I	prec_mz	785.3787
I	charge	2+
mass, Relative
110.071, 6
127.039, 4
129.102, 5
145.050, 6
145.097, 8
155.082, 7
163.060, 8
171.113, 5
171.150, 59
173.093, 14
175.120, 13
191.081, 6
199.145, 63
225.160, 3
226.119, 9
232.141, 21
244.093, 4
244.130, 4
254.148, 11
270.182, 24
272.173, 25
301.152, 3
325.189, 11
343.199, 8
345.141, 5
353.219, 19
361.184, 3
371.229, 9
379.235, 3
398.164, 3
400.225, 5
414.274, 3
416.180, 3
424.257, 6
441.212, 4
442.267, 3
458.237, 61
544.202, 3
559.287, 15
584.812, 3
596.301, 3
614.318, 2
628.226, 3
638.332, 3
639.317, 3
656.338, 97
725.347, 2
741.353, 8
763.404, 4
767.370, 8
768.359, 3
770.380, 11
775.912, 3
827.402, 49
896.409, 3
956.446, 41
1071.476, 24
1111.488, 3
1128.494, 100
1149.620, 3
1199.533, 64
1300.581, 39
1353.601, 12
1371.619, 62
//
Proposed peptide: VVATAGDEGNPTPEGR - very high, 99%
Calculated mass: 1568.7431 Da; Explained intensity: 86%; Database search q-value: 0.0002; Source protein: 2OG-Fe dioxygenase family protein (SRIMR7_09500, A0ABY3YYJ8); Species: Streptomyces rimosus; Observed mass: 1568.743 Da
Assigned peaks:
* 1128.494 = y11
* 656.338 = y6
* 1199.533 = y12
* 199.145 = b2
* 1371.619 = y14
* 458.237 = y4
* 171.150 = a2
* 827.402 = y8
* 956.446 = y9
* 1300.581 = y13
* 1071.476 = y10
* 270.182 = b3
* 232.141 = y2
* 353.219 = b4-18
* 559.287 = y5
* 173.093 = internal AT
* 175.120 = y1
* 1353.601 = y14-18
* 770.380 = y7
* 371.229 = b4
* 226.119 = internal ATA-18
* 145.097 = internal AT-28
* 343.199 = internal VATA
* 155.082 = internal AT-18
* 424.257 = b5-18
* 345.141 = internal TAGD
* 171.113 = internal VA
* 441.212 = y4-17
* 244.130 = internal ATA
* 244.093 = internal AGD
* 639.317 = y6-17
* 442.267 = b5
* 301.152 = internal ATAG
* 896.409 = b10-18
* 414.274 = a5
* 361.184 = y3
* 596.301 = b7-18
* 638.332 = y6-18
* 614.318 = b7
* 725.347 = b8-18

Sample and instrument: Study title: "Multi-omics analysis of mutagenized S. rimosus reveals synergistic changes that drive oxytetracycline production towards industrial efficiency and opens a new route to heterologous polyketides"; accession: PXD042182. Organism of origin: Streptomyces rimosus subsp. rimosus. Conditions of this sample: material: cells. The protease used was trypsin. For these measurements the instrument was Q Exactive HF. Where isotope peaks gave a fragment's charge, it was converted to its singly charged m/z.